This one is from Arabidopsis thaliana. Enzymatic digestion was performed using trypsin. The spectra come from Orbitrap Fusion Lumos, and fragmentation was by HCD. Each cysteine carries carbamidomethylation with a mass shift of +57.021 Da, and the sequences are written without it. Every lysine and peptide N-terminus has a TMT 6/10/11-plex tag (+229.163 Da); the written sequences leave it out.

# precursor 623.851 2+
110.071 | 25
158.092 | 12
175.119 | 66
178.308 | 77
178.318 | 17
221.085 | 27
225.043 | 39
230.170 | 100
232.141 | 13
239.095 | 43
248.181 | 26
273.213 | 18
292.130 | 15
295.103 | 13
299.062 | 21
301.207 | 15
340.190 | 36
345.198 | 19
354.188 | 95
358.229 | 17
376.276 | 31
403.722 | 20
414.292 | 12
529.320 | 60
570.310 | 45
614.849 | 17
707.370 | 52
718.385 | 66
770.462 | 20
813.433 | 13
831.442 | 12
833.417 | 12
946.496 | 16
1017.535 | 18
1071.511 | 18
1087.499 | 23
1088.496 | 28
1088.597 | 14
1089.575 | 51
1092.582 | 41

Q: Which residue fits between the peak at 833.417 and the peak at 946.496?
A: A gap of 113.079 fits leucine or isoleucine (L/I), residue mass 113.084.

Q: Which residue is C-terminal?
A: Arginine, i.e. R.

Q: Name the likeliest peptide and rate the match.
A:
1. ALDLQTGGSR - confident, 99%

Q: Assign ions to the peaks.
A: tag ion 230.170; y1 175.119; y7 718.385; b3 529.320; b5 770.462; a1 273.213; parent-H2O^2 614.849; y9 946.496; b1 301.207; y1-NH3 158.092; b2 414.292; y8 833.417

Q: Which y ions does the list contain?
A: y1, y7, y8 and y9.

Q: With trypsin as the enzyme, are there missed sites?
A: Zero.

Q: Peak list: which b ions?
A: b1, b2, b3 and b5.